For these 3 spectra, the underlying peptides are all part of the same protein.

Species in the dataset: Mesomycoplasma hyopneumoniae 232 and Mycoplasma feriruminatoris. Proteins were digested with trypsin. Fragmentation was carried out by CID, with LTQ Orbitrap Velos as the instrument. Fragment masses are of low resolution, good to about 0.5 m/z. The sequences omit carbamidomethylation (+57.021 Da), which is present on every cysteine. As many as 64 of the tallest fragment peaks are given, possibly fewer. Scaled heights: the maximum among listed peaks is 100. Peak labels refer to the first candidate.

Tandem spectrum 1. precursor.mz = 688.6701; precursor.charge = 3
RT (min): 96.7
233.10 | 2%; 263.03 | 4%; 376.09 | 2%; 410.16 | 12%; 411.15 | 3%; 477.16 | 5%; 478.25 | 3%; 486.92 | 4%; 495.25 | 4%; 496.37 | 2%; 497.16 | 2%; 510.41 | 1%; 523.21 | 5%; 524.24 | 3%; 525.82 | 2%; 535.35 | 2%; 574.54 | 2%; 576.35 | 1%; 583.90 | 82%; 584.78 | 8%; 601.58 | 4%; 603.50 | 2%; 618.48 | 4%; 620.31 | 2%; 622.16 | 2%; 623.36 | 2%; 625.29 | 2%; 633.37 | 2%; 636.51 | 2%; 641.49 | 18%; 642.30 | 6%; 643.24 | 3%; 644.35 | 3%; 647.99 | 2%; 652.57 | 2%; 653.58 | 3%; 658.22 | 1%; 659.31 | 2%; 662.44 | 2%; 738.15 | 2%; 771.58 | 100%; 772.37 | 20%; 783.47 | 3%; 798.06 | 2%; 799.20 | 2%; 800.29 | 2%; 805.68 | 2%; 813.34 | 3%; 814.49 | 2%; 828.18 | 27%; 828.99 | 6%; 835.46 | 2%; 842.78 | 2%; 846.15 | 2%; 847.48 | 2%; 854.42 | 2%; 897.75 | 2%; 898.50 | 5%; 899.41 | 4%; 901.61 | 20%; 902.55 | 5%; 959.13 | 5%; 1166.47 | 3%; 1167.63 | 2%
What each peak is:
m/z 263.03: b2
m/z 410.16: b3
m/z 411.15: b3 isotope
m/z 486.92: y8++
m/z 495.25: a4
m/z 523.21: b4
m/z 535.35: y9++
m/z 583.90: y10++
m/z 641.49: y11++
m/z 771.58: y13++
m/z 783.47: b6
m/z 828.18: y14++
m/z 898.50: b7
m/z 901.61: y15++
m/z 959.13: y16++
m/z 1166.47: y10
m/z 1167.63: y10 isotope
Matches:
- FDFIFLDPPHSEEEITK (prob. 99%)

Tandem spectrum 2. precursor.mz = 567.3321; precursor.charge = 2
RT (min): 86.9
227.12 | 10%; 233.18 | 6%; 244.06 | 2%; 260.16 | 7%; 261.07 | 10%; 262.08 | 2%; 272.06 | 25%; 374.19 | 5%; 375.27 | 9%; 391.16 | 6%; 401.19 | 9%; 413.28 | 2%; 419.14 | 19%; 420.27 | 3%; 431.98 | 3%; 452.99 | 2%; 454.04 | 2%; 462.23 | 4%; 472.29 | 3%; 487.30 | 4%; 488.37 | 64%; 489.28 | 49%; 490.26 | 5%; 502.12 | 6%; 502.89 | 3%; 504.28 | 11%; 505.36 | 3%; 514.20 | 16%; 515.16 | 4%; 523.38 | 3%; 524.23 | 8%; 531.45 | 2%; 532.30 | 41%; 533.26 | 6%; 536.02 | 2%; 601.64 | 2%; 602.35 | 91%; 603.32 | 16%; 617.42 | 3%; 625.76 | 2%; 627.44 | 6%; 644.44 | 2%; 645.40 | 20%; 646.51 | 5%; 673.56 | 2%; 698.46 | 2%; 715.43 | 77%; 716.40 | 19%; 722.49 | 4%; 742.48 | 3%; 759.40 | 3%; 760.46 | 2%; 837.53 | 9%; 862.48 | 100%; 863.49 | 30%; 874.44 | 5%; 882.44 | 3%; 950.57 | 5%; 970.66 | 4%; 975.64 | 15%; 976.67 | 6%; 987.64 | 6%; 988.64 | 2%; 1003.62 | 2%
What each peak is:
m/z 260.16: y2
m/z 272.06: b3
m/z 375.27: y3
m/z 391.16: a4
m/z 401.19: b4-H2O
m/z 419.14: b4
m/z 420.27: b4 isotope
m/z 472.29: y4-NH3
m/z 488.37: y8++
m/z 489.28: y4
m/z 490.26: y4 isotope
m/z 504.28: a5
m/z 514.20: b5-H2O
m/z 515.16: b5-H2O isotope
m/z 524.23: y9++
m/z 532.30: b5
m/z 533.26: b5 isotope
m/z 602.35: y5
m/z 603.32: y5 isotope
m/z 617.42: a6
m/z 627.44: b6-H2O
m/z 645.40: b6
m/z 646.51: b6 isotope
m/z 698.46: y6-NH3
m/z 715.43: y6
m/z 716.40: y6 isotope
m/z 742.48: b7-NH3
m/z 759.40: b7
m/z 862.48: y7
m/z 863.49: y7 isotope
m/z 874.44: b8
m/z 975.64: y8
m/z 976.67: y8 isotope
m/z 987.64: b9
m/z 988.64: b9 isotope
Matches:
- SAIFLINDLK (prob. 99%)

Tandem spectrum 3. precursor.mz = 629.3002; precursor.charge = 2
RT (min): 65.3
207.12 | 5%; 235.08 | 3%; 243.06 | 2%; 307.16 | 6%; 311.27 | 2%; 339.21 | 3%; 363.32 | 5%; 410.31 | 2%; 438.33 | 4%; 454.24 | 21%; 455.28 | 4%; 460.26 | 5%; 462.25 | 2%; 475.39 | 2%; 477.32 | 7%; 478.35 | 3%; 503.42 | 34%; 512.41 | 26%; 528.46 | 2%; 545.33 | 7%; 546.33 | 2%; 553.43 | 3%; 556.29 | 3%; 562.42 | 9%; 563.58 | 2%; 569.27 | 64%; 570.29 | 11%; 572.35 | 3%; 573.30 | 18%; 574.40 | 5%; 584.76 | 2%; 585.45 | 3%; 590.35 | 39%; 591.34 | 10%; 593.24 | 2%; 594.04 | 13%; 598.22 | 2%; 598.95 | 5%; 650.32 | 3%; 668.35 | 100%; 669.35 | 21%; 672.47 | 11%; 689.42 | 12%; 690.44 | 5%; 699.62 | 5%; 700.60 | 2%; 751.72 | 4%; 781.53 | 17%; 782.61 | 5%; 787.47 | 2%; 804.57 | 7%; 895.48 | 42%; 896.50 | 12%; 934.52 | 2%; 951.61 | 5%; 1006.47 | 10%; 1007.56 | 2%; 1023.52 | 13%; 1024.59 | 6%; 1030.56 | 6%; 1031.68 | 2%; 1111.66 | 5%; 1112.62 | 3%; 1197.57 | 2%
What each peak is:
m/z 207.12: a2
m/z 235.08: b2
m/z 307.16: y2
m/z 363.32: b3
m/z 454.24: y3
m/z 455.28: y3 isotope
m/z 460.26: b4-NH3
m/z 477.32: b4
m/z 478.35: b4 isotope
m/z 503.42: y8-H2O++
m/z 512.41: y8++
m/z 562.42: a5
m/z 569.27: y4
m/z 570.29: y4 isotope
m/z 572.35: b5-H2O
m/z 573.30: b5-NH3
m/z 574.40: b5-NH3 isotope
m/z 590.35: b5
m/z 591.34: b5 isotope
m/z 594.04: y9++
m/z 650.32: y5-H2O
m/z 668.35: y5
m/z 669.35: y5 isotope
m/z 672.47: b6-NH3
m/z 689.42: b6
m/z 690.44: b6 isotope
m/z 781.53: y6
m/z 782.61: y6 isotope
m/z 787.47: b7-NH3
m/z 804.57: b7
m/z 895.48: y7
m/z 896.50: y7 isotope
m/z 934.52: b8-NH3
m/z 951.61: b8
m/z 1006.47: y8-NH3
m/z 1007.56: y8-NH3 isotope
m/z 1023.52: y8
m/z 1024.59: y8 isotope
m/z 1111.66: b9
m/z 1112.62: b9 isotope
Matches:
- AYQNIVDFCK (prob. 99%)

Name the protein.
16S rRNA (Guanine(966)-N(2))-methyltransferase RsmD (mhp228, Q601H4, Mesomycoplasma hyopneumoniae).

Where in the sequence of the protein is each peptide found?
AYQNIVDFCK (77-86), SAIFLINDLK (99-108), FDFIFLDPPHSEEEITK (112-128).

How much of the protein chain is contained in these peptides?
They cover 20% of the protein, 37 of its 186 residues.